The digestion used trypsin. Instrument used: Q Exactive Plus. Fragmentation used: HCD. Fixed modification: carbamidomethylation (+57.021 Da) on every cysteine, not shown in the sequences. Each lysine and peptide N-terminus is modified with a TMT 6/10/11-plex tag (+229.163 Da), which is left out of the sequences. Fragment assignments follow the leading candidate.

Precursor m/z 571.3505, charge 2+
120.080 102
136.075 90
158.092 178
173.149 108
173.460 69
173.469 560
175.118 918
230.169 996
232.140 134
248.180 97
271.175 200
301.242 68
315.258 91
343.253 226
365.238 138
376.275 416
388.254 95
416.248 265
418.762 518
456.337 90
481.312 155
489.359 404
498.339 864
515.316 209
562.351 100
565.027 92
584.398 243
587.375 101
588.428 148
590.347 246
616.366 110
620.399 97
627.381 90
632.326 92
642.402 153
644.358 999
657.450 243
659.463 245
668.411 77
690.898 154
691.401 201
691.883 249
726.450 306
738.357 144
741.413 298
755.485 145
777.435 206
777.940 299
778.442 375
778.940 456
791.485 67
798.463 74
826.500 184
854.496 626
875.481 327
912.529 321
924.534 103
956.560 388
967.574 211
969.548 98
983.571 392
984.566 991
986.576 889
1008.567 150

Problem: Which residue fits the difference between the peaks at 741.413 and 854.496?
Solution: The gap amounts to 113.083; the matching residue is leucine or isoleucine (L/I) at residue mass 113.084.

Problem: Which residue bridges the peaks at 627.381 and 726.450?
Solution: The distance between the peaks is 99.069, which fits the residue mass of valine (V), 99.068.

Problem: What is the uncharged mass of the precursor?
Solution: Result 1140.686 Da; calc: (m/z − 1.00728) × 2.

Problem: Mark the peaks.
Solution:
158.092,y1-NH3
175.118,y1
230.169,cleaved tag
271.175,y2-NH3
388.254,a1
416.248,b1
481.312,y4-NH3
498.339,y4
515.316,b2
616.366,a3
627.381,y5
644.358,b3
726.450,y6
741.413,b4
826.500,a5
854.496,b5
967.574,b6

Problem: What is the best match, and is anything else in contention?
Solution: WVEPLLR
Match probability: 99%

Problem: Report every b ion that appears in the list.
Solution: b1, b2, b3, b4, b5 and b6.